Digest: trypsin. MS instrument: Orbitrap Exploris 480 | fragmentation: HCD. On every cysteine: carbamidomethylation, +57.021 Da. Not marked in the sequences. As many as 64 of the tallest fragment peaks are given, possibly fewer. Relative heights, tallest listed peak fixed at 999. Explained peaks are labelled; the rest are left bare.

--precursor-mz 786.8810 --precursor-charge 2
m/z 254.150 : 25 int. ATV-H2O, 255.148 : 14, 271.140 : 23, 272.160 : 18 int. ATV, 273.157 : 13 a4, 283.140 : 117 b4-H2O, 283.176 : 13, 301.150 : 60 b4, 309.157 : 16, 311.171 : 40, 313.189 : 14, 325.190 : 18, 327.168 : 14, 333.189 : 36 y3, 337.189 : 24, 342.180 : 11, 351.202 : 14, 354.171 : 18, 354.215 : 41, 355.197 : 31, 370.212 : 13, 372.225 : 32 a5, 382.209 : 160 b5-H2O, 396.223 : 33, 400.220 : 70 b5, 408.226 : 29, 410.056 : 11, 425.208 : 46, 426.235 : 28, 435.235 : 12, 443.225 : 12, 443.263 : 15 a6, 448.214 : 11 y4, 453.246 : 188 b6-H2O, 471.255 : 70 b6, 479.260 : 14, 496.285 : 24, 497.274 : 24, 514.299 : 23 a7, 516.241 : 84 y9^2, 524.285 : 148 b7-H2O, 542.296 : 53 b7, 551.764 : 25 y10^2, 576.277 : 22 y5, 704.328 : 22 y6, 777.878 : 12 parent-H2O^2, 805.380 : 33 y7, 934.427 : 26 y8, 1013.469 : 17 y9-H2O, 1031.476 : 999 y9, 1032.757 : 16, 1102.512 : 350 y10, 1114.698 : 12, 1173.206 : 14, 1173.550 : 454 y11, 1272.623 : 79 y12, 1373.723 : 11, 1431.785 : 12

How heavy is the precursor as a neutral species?
The neutral mass is 1571.747 Da, from (m/z − 1.00728) × 2.

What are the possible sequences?
  AGATVAAPETQQDSAR [firm, 99%]

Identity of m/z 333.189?
The signal at m/z 333.189 is annotated y3: the last 3 residues (SAR), charge 1+.

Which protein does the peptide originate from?
Twitching motility protein (MXAN_6705, Q1CXQ1), residues 545 to 560.